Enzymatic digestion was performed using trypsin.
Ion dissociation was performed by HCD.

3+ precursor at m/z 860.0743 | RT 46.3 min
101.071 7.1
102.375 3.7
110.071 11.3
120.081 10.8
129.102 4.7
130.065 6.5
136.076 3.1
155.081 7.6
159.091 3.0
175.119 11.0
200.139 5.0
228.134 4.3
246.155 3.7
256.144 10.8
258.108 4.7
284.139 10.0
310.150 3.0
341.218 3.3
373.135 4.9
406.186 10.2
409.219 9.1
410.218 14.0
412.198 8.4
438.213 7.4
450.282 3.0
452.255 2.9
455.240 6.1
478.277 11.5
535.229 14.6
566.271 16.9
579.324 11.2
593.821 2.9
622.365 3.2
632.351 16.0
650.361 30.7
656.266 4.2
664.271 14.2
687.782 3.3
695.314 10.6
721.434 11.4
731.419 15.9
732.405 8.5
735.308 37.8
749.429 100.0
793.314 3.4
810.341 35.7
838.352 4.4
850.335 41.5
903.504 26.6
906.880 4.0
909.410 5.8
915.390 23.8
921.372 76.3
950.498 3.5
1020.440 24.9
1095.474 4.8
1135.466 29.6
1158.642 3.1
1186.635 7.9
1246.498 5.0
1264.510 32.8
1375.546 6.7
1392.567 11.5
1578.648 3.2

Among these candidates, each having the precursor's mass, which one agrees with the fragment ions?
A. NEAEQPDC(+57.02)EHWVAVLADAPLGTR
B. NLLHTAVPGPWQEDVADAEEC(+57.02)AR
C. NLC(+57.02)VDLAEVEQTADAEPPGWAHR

Select B (NLLHTAVPGPWQEDVADAEEC(+57.02)AR).

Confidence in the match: 99%
Ions assigned: {"Q immonium": 101.071, "H immonium": 110.071, "PG internal": 155.081, "W immonium": 159.091, "y1": 175.119, "a2": 200.139, "b2": 228.134, "y2": 246.155, "PW-CO internal": 256.144, "QE internal": 258.108, "PW internal": 284.139, "HTA internal": 310.150, "b3": 341.218, "QED internal": 373.135, "y3": 406.186, "HTAV internal": 409.219, "PWQ internal": 412.198, "PGPW internal": 438.213, "a4": 450.282, "b9(2+)": 452.255, "b4": 478.277, "y4": 535.229, "PGPWQ internal": 566.271, "b5": 579.324, "b11(2+)": 593.821, "a6": 622.365, "b6-H2O": 632.351, "b6": 650.361, "PWQED internal": 656.266, "y5": 664.271, "y12-H2O(2+)": 687.782, "PGPWQE internal": 695.314, "a7": 721.434, "b7-H2O": 731.419, "b7-NH3": 732.405, "y6": 735.308, "b7": 749.429, "y14(2+)": 838.352, "y7": 850.335, "b9": 903.504, "y16-NH3(2+)": 906.880, "y16(2+)": 915.390, "y8": 921.372, "y9": 1020.440, "y10": 1135.466, "a11": 1158.642, "b11": 1186.635, "y11-H2O": 1246.498, "y11": 1264.510, "y12-NH3": 1375.546, "y12": 1392.567, "y13": 1578.648}